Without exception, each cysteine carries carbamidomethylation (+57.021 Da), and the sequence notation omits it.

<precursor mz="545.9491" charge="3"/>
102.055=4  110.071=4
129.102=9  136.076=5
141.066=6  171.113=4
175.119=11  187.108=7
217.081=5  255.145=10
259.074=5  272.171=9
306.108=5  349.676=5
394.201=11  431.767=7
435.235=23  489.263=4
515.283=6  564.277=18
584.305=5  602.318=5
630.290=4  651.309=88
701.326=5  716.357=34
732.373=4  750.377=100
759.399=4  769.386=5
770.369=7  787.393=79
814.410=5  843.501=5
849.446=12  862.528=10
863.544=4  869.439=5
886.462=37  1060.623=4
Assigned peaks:
m/z 750.38: y6
m/z 651.31: y5
m/z 787.39: b8
m/z 886.46: b9
m/z 716.36: b7
m/z 435.24: y3
m/z 564.28: y4
m/z 849.45: y7
m/z 394.20: b8 2+
m/z 175.12: y1
m/z 255.15: b3-H2O
m/z 272.17: y2
m/z 770.37: b8-NH3
m/z 187.11: int(VS)
m/z 515.28: b5
m/z 602.32: b6
m/z 869.44: b9-NH3
m/z 769.39: b8-H2O
m/z 136.08: Imm-Y
m/z 349.68: b7-H2O 2+
m/z 584.31: b6-H2O
m/z 217.08: int(SE)
m/z 759.40: a8
m/z 171.11: int(AV)
m/z 732.37: y6-H2O
m/z 102.06: Imm-E
Candidate: KGSELSNAVVSEYPR
Conf.: 99%
Modifications: none
Molecular formula: C70H114N20O25
Calculated monoisotopic mass: 1634.8264 Da
Mass error: -0.6 ppm
Matched intensity: 87%
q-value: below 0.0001
Observed mass: 1634.825 Da
Order not shown by the fragments: K1-L5

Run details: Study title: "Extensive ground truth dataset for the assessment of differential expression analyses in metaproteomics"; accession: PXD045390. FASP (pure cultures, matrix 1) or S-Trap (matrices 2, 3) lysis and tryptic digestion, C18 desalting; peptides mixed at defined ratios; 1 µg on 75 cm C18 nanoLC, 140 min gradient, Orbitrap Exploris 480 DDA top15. The protease here was trypsin. Spectra were recorded on Orbitrap Exploris 480 using HCD fragmentation.